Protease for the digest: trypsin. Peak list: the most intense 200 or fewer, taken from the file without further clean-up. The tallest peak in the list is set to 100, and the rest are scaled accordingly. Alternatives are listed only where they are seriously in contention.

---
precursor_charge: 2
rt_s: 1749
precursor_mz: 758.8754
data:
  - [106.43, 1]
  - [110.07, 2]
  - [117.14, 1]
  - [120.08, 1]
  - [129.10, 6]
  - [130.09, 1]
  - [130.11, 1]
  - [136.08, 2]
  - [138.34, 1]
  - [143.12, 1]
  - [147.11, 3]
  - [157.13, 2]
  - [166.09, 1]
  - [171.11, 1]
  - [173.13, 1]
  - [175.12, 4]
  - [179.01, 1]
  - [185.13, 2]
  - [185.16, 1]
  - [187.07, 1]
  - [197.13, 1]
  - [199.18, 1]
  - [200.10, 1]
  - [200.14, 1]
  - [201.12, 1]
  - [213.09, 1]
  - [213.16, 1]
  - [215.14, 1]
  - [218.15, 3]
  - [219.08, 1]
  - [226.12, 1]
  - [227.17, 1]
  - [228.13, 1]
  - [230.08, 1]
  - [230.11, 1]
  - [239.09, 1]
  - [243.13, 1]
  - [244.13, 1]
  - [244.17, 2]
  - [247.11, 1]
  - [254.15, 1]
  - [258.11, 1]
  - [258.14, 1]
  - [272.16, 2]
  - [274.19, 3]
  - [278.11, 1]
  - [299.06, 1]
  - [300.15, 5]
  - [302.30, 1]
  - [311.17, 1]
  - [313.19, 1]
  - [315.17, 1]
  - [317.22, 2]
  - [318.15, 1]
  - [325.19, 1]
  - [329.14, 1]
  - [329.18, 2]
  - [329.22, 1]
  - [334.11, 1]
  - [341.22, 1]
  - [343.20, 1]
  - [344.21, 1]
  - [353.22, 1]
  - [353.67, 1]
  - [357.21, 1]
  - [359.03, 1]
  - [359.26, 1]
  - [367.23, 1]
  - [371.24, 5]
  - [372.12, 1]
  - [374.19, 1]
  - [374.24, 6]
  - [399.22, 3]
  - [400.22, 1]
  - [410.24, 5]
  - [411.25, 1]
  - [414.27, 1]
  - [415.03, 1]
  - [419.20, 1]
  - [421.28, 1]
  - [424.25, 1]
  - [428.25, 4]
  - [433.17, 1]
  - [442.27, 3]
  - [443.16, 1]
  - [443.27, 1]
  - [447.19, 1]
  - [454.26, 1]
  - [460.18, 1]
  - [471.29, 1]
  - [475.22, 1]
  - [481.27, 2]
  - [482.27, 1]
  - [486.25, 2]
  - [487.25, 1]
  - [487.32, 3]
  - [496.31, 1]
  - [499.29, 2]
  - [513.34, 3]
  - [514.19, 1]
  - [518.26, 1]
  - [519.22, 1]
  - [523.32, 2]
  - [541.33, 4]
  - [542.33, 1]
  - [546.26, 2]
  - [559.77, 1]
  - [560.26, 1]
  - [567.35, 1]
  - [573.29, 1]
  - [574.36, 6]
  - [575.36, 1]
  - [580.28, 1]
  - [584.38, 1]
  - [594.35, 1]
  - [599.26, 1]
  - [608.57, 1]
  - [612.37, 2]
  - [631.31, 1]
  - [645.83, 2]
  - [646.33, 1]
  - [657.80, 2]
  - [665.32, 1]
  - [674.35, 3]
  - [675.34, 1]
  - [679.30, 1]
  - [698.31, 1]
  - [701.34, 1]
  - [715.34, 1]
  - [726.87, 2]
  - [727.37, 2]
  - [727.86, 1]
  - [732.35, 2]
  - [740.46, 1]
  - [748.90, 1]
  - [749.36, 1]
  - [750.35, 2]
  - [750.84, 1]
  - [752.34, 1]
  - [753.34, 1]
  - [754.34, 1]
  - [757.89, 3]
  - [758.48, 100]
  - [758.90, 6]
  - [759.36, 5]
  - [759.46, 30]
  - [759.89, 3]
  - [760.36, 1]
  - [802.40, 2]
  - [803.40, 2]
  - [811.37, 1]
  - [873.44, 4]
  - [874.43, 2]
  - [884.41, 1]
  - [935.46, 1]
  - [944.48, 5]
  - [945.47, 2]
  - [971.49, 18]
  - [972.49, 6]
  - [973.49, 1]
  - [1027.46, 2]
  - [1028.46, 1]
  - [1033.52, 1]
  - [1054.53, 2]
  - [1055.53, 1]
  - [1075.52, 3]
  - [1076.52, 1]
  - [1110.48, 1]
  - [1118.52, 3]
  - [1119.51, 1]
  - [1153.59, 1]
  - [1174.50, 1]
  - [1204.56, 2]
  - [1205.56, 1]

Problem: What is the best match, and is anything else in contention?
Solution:
  LAQEMAAQTSDPVR 0.99

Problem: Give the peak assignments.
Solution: 157.13 a2 | 175.12 y1 | 185.13 b2 | 274.19 y2 | 313.19 b3 | 329.14 int AQE | 371.24 y3 | 460.18 int AQEM | 573.29 y5 | 657.80 y12-H2O(2+) | 674.35 y6 | 698.31 b7-NH3 | 715.34 b7 | 802.40 y7 | 873.44 y8 | 944.48 y9 | 945.47 y9 iso1 | 1075.52 y10 | 1076.52 y10 iso1 | 1204.56 y11 | 1205.56 y11 iso1

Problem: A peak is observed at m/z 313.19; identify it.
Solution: The ion b3 gives the peak at m/z 313.19; it corresponds to the first 3 residues (LAQ), charge 1+.